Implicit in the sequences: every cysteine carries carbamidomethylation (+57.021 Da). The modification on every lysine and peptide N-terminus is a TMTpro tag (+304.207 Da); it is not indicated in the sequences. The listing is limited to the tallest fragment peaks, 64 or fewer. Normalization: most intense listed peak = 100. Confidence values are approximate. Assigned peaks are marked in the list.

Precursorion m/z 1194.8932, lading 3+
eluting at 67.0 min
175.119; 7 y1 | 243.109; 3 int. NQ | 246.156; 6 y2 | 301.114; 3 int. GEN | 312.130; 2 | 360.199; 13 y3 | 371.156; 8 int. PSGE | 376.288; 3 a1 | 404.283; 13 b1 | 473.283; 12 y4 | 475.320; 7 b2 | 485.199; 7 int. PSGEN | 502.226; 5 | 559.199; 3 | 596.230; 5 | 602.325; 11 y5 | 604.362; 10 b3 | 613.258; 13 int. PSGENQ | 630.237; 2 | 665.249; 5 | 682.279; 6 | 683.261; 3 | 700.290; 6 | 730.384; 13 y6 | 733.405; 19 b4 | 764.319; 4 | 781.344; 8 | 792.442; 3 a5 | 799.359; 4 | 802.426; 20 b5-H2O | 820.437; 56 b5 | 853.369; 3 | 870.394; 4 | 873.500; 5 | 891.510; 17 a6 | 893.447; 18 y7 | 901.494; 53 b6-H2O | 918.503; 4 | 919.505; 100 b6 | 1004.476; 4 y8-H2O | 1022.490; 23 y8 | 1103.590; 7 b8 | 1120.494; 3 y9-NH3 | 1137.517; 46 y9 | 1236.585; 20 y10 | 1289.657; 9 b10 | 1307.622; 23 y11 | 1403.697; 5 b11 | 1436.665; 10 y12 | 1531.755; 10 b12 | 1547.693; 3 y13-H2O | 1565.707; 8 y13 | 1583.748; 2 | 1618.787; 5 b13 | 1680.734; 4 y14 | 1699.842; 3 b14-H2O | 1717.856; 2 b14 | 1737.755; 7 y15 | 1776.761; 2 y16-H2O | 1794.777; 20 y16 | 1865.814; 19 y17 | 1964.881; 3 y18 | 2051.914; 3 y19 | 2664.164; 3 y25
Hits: {"VAEESVPSGENQSVAGGDEEAVDEYQELNAR": "near certain"}
Mods: only the fixed ones
Elemental formula: C142[13C]7H233N39[15N]2O61
Mass error: +0.3 ppm
Explained intensity: 90%
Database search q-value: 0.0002
Protein match: Exocyst complex component 1 (Exoc1, A0A8I5ZLJ5)
Protein positions: 143-173

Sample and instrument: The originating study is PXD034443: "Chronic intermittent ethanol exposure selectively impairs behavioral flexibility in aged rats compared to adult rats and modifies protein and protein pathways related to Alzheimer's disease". Organism of origin: Rattus norvegicus. Sample conditions: material: hippocampus; time: young adult (8 weeks old at start); tmt mix: ethanol gavage and water gavage rats; fraction: 22. Digest: trypsin. Mass spectrometer: Q Exactive HF.